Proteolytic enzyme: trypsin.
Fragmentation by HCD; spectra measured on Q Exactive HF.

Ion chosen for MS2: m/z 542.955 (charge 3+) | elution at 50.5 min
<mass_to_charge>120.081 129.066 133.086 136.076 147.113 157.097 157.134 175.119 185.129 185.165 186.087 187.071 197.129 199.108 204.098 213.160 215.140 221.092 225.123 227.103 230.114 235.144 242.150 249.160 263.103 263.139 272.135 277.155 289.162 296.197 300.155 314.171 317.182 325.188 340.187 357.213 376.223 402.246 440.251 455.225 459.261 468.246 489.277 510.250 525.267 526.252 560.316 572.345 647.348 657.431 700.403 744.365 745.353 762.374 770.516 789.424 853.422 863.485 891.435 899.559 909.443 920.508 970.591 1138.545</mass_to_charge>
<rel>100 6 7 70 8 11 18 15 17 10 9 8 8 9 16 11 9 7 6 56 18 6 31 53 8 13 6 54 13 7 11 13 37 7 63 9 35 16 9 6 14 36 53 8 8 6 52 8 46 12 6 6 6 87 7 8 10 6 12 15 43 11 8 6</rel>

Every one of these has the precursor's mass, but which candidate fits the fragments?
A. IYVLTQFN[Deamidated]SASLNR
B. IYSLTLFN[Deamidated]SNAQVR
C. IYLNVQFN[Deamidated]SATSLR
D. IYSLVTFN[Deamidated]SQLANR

IYVLTQFN[Deamidated]SASLNR, option A.

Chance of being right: 99%
Fragment assignments:
175.119 → y1 +R
289.162 → y2 +N
402.246 → y3 +L
489.277 → y4 +S
560.316 → y5 +A
647.348 → y6 +S
762.374 → y7 +N[Deamidated]
909.443 → y8 +F
455.225 → y8^2+
1138.545 → y10 +TQ
277.155 → b2 +IY
376.223 → b3 +V
272.135 → y2-NH3
744.365 → y7-H2O
745.353 → y7-NH3
891.435 → y8-H2O
510.250 → y9-H2O^2+
572.345 → b5-H2O
700.403 → b6-H2O
249.160 → a2
185.165 → internal VL-CO
197.129 → internal LT-H2O
213.160 → internal VL
215.140 → internal LT
230.114 → internal TQ
235.144 → internal YV-CO
263.103 → internal FN[Deamidated]
263.139 → internal YV
120.081 → F immonium
136.076 → Y immonium